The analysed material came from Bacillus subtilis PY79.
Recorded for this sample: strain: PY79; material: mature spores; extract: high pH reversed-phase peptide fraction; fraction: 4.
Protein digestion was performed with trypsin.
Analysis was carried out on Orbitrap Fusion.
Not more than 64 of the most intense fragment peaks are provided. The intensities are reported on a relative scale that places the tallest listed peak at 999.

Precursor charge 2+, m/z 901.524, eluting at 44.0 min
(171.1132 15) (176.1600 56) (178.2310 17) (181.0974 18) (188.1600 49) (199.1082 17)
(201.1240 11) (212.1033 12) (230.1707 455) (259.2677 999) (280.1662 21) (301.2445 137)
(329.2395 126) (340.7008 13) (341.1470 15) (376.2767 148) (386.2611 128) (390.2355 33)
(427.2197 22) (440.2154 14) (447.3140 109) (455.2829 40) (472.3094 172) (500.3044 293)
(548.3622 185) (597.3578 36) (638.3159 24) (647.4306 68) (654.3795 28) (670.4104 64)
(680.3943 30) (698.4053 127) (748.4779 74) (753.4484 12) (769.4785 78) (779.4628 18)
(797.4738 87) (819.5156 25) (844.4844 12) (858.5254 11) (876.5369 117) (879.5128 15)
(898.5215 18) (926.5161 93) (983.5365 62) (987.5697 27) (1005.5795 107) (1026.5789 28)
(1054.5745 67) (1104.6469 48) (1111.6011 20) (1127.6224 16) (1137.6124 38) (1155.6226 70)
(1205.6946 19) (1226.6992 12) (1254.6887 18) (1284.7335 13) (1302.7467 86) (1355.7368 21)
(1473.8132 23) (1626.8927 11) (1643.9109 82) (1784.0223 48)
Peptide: (tmt)-VGNPTVEGATVTAK(tmt)
Posterior probability: 99%
Mods: a TMT 6/10/11-plex tag on the N-terminus and a TMT 6/10/11-plex tag on K14
Chemical formula: C73[13C]8H138N18[15N]2O25
Calculated monoisotopic mass: 1801.0351 Da
Explained intensity: 69%
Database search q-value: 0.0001
Protein match: Large ribosomal subunit protein bL21 (rplU, P26908)
Species: Bacillus subtilis
Observed mass: 1801.033 Da
Peak identities: {"230.1707": "intact tag", "500.3044": "b3", "548.3622": "y3", "472.3094": "a3", "376.2767": "y1", "301.2445": "a1", "386.2611": "b2", "698.4053": "b5", "329.2395": "b1", "876.5369": "y7", "447.3140": "y2", "1005.5795": "y8", "926.5161": "b7", "797.4738": "b6", "1302.7467": "y11", "769.4785": "a6", "748.4779": "y5", "1155.6226": "b10", "647.4306": "y4", "1054.5745": "b9", "670.4104": "a5", "983.5365": "b8", "1104.6469": "y9", "1137.6124": "b10-H2O", "597.3578": "b4", "680.3943": "b5-H2O", "1026.5789": "a9", "987.5697": "y8-H2O", "819.5156": "y6", "1473.8132": "y13", "427.2197": "internal PTVE", "1355.7368": "b12", "1205.6946": "y10", "181.0974": "internal PT-H2O", "779.4628": "b6-H2O", "898.5215": "a7", "1254.6887": "b11", "199.1082": "internal PT", "1127.6224": "a10", "171.1132": "internal PT-CO", "1284.7335": "y11-H2O", "212.1033": "internal NP", "1226.6992": "a11", "201.1240": "internal TV", "858.5254": "y7-H2O"}